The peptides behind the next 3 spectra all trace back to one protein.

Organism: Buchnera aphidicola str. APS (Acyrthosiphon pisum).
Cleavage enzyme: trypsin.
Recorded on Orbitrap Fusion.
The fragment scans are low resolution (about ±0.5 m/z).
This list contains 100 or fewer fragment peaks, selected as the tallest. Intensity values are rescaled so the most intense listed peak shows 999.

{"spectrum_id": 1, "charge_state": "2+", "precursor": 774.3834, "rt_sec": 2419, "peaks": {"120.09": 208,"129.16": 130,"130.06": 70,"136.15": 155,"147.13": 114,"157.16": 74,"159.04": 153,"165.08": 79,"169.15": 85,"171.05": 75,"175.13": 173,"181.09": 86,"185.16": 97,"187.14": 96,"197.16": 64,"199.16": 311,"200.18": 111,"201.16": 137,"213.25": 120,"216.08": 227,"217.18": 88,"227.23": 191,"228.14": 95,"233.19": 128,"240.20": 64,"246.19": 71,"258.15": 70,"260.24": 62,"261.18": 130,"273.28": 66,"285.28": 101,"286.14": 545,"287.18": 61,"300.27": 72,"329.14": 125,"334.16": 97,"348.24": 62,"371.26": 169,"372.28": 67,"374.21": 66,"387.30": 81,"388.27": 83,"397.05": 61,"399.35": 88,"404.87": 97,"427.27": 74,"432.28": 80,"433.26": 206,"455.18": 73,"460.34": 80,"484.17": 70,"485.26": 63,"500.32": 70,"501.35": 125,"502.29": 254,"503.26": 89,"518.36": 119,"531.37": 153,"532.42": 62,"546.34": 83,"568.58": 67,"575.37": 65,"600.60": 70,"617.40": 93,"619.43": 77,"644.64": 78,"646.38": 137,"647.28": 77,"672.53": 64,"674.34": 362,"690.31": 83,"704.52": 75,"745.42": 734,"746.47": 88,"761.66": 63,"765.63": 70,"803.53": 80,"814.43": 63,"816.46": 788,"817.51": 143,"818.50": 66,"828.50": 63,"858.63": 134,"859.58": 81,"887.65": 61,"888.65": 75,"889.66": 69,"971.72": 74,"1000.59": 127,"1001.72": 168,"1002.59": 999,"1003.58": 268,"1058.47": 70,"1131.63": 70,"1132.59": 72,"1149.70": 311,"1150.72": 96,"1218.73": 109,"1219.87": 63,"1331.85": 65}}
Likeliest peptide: IGDLFWAAGDQQAR
Reliability: very strong
Fragment assignments: 175.13: y1 | 246.19: y2 | 374.21: y3 | 502.29: y4 | 617.40: y5 | 674.34: y6 | 745.42: y7 | 816.46: y8 | 1002.59: y9 | 1149.70: y10 | 575.37: y10^2+ | 171.05: b2 | 286.14: b3 | 399.35: b4 | 546.34: b5 | 803.53: b7 | 157.16: y1-H2O | 1131.63: y10-H2O | 1132.59: y10-NH3 | 258.15: a3 | 371.26: a4 | 518.36: a5 | 704.52: a6 | 120.09: imm F | 159.04: imm W | 503.26: y4 13C | 746.47: y7 13C | 817.51: y8 13C | 1003.58: y9 13C | 1150.72: y10 13C

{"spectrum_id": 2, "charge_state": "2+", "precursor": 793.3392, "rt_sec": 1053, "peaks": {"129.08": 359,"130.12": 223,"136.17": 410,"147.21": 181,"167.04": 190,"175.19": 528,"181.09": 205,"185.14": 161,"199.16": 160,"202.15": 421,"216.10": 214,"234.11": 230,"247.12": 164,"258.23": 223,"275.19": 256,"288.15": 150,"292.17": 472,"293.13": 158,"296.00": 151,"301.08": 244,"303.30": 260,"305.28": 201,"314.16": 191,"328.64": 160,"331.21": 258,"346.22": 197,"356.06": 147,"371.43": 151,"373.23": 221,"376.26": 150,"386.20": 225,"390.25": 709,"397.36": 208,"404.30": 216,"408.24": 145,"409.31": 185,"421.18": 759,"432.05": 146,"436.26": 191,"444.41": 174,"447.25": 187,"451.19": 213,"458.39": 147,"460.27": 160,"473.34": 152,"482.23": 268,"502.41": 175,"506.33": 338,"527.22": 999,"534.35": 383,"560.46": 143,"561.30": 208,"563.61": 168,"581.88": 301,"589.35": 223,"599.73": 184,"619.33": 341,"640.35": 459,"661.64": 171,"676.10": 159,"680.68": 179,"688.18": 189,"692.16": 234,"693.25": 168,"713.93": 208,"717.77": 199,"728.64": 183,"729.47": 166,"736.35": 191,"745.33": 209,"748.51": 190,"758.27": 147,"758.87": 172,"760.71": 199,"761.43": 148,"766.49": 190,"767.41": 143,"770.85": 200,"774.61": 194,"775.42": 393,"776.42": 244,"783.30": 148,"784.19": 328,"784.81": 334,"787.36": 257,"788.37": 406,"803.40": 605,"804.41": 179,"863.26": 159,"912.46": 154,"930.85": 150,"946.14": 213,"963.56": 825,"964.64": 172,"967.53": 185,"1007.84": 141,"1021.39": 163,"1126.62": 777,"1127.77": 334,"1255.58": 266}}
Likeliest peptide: NSEEYC[+57.0215]YIHSQR
Reliability: very strong
Fragment assignments: 175.19: y1 | 303.30: y2 | 390.25: y3 | 527.22: y4 | 640.35: y5 | 803.40: y6 | 963.56: y7 | 1126.62: y8 | 1255.58: y9 | 736.35: y11^2+ | 202.15: b2 | 331.21: b3 | 460.27: b4 | 783.30: b6 | 373.23: y3-NH3 | 185.14: b2-NH3 | 314.16: b3-NH3 | 784.81: precursor-H2O^2+ | 136.17: imm Y | 804.41: y6 13C | 964.64: y7 13C | 1127.77: y8 13C

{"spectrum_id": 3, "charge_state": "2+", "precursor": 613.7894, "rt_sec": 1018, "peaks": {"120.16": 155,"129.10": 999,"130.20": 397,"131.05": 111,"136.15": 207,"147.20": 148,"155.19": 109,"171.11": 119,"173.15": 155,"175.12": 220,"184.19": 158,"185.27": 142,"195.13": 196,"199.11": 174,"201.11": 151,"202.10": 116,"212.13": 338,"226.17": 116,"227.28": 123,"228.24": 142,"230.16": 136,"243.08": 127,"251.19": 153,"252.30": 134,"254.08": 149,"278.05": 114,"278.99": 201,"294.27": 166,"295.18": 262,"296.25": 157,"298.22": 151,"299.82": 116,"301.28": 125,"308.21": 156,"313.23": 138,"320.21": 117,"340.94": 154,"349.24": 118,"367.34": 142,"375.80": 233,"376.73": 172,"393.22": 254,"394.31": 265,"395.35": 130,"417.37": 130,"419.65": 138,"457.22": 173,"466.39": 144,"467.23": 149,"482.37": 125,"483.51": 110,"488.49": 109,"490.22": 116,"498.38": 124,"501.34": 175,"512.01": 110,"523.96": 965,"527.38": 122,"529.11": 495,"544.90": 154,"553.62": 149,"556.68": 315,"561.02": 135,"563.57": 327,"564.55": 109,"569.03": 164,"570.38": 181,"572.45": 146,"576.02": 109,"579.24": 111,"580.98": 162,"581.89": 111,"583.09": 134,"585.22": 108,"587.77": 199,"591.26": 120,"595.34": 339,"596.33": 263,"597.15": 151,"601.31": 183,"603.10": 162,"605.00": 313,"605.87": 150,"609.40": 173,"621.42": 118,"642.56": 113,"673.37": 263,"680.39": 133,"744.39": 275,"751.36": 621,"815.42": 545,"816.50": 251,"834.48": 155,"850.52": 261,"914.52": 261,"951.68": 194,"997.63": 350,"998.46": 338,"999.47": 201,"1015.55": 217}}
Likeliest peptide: NPTVAATDYM[+15.9949]K
Reliability: very strong
Fragment assignments: 147.20: y1 | 294.27: y2 | 457.22: y3 | 673.37: y5 | 744.39: y6 | 815.42: y7 | 914.52: y8 | 1015.55: y9 | 556.68: y10^2+ | 212.13: b2 | 313.23: b3 | 129.10: y1-H2O | 195.13: b2-NH3 | 295.18: b3-H2O | 394.31: b4-H2O | 184.19: a2 | 605.00: precursor-H2O^2+ | 136.15: imm Y | 816.50: y7 13C

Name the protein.
Pyruvate dehydrogenase E1 component (aceE, P57301).

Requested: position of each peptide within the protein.
NSEEYCYIHSQR (445-456), IGDLFWAAGDQQAR (608-621), NPTVAATDYMK (796-806).

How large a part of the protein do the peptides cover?
They cover 37 of 887 residues (4%).